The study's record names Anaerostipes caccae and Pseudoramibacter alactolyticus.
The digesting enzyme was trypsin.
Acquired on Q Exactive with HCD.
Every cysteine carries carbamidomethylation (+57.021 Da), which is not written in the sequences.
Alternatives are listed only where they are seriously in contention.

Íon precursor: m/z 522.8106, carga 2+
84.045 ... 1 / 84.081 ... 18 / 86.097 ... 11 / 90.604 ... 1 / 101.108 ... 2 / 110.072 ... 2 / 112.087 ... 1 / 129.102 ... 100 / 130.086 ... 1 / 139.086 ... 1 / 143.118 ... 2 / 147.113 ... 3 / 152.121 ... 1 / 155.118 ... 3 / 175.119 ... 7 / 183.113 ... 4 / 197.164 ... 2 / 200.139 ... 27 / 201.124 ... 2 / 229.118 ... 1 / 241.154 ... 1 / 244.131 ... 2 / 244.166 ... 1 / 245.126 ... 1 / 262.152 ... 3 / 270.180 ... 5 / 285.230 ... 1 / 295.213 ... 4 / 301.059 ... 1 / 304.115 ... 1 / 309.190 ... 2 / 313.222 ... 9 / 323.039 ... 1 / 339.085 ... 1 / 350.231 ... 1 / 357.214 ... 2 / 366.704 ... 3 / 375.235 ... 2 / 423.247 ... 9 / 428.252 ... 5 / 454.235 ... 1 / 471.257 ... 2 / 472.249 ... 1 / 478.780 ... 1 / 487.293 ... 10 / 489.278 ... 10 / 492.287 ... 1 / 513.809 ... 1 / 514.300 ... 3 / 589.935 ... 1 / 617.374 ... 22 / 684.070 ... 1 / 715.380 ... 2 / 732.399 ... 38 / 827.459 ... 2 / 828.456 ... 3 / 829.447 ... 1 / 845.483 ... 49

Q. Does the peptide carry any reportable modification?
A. Negative.

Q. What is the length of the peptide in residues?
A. The peptide has 9 residues.

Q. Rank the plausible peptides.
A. AKIDKNLSR
Certainty: 99%

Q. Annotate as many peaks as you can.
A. 845.48: y7, 732.40: y6, 200.14: b2, 617.37: y5, 84.08: imm(K-NH3), 86.10: imm(L/I), 487.29: y8++, 489.28: y4, 313.22: b3, 423.25: y7++, 175.12: y1, 428.25: b4, 295.21: b3-H2O, 183.11: b2-NH3, 514.30: precursor-NH3++, 366.70: y6++, 828.46: y7-NH3, 262.15: y2, 715.38: y6-NH3, 101.11: imm(K), 375.24: y3, 471.26: int IDKN, 309.19: y5++, 244.13: int DK, 357.21: int KID, 201.12: int LS, 472.25: y4-NH3, 245.13: y2-NH3, 513.81: precursor-H2O++, 478.78: y8-NH3++, 285.23: a3, 112.09: imm(R-NH3), 229.12: int ID